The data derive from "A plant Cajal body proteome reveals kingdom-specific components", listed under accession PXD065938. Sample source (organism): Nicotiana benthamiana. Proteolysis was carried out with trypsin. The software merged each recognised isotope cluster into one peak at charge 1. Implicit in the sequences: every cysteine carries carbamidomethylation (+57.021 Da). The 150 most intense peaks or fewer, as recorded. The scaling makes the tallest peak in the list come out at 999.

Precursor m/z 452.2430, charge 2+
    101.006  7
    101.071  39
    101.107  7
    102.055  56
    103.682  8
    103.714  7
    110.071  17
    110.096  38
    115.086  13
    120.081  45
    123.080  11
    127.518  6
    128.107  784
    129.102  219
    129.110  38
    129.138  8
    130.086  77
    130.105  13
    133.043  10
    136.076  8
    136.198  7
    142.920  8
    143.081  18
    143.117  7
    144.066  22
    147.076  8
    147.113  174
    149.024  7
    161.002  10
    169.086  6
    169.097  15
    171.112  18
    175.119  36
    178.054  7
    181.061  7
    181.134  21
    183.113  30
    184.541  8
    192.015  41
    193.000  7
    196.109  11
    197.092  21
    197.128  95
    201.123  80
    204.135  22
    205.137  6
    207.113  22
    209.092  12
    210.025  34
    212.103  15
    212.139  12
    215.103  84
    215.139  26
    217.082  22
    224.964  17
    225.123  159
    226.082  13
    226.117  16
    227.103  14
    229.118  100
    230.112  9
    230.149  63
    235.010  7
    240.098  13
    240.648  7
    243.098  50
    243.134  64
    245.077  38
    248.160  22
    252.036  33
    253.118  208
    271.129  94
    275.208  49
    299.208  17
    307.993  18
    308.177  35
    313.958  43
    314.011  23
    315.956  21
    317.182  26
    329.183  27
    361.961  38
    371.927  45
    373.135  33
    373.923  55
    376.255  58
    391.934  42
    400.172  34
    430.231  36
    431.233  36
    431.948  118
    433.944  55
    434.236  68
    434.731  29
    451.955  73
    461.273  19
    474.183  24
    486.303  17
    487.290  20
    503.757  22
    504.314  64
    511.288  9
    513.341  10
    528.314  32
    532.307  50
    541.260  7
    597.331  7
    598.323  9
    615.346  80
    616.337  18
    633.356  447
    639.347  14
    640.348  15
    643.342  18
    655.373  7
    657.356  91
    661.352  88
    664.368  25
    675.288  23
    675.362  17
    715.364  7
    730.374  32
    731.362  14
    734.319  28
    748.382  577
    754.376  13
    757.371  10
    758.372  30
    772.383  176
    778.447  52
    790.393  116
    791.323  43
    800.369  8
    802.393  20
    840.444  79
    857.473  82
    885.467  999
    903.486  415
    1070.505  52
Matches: {"(ac)-LDEQTKK": "80%"}
Fragment annotation: a1 128.107 | y6 748.382 | y5 633.356 | y1-18 129.102 | b2-18 253.118 | y1 147.113 | b2 271.129 | y5-18 615.346 | y1-17 130.086 | a2 243.134 | y4 504.314 | y3 376.255 | imm. E 102.055 | y2 275.208 | imm. Q 101.071 | a1 iso1 129.110 | y5-18^2 308.177 | b3 400.172 | internal DEQ 373.135 | y6-18 730.374 | y5^2 317.182 | internal DEQT 474.183 | y4-17 487.290 | y4-18 486.303 | y6-17 731.362 | b6 757.371 | imm. K 101.107